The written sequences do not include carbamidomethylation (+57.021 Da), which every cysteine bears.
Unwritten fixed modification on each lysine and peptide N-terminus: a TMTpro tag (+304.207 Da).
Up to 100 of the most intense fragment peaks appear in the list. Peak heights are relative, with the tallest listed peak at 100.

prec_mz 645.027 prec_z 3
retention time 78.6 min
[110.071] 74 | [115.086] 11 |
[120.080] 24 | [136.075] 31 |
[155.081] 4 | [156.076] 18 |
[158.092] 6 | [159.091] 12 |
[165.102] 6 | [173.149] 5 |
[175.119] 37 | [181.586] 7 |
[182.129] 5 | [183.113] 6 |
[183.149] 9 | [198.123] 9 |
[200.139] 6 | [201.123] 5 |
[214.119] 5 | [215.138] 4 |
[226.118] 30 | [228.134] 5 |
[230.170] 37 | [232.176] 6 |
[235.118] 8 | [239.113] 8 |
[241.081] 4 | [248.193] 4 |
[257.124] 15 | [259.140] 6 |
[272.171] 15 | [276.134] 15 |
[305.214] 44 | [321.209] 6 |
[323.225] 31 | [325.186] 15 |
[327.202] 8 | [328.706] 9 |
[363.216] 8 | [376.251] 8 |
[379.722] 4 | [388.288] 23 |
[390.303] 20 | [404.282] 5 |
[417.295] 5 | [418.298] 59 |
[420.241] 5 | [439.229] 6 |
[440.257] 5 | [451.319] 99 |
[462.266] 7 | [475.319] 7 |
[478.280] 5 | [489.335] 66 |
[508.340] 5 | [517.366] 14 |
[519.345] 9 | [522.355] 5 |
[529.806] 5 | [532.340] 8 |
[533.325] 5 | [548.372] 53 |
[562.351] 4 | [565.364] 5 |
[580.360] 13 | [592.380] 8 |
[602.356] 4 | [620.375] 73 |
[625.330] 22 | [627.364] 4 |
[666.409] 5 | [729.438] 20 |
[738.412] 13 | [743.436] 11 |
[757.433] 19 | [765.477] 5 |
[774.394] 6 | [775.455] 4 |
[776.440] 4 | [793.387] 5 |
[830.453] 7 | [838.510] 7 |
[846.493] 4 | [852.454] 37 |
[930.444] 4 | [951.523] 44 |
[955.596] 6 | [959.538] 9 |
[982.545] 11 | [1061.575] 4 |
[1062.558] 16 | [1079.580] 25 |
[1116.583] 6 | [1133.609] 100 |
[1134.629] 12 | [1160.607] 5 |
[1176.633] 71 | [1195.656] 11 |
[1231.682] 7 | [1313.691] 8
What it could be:
#1 IAMHPQVNIYSVTR (firm, 99%)
Modifications: only the fixed ones | Calculated monoisotopic mass: 1932.0576 Da | Matched intensity: 52% | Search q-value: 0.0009 | Organism: Mus musculus | Cleavage: one end was not made by the enzyme | Stretches of unproven order: S11-T13
Fragment assignments: 110.071 -> imm H; 136.075 -> imm Y; 158.092 -> y1-NH3; 175.119 -> y1; 183.113 -> int VT-H2O; 198.123 -> int PQ-CO; 200.139 -> int QV-CO; 201.123 -> int VT; 214.119 -> int VN; 226.118 -> int PQ; 228.134 -> int QV; 235.118 -> int HP; 259.140 -> y2-NH3; 305.214 -> intact tag; 325.186 -> int PQV; 327.202 -> int VNI; 390.303 -> a1; 418.298 -> b1; 439.229 -> int PQVN; 462.266 -> y4; 489.335 -> b2; 592.380 -> a3; 620.375 -> b3; 625.330 -> y5; 729.438 -> a4; 738.412 -> y6; 757.433 -> b4; 852.454 -> y7; 951.523 -> y8; 982.545 -> b6; 1061.575 -> y9-H2O; 1062.558 -> y9-NH3; 1079.580 -> y9; 1176.633 -> y10; 1195.656 -> b8; 1313.691 -> y11

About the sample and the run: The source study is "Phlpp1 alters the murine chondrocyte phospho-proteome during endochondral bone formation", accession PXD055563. Biological source: Mus musculus. The digest was prepared with trypsin. The instrument in this experiment was Orbitrap Fusion Lumos.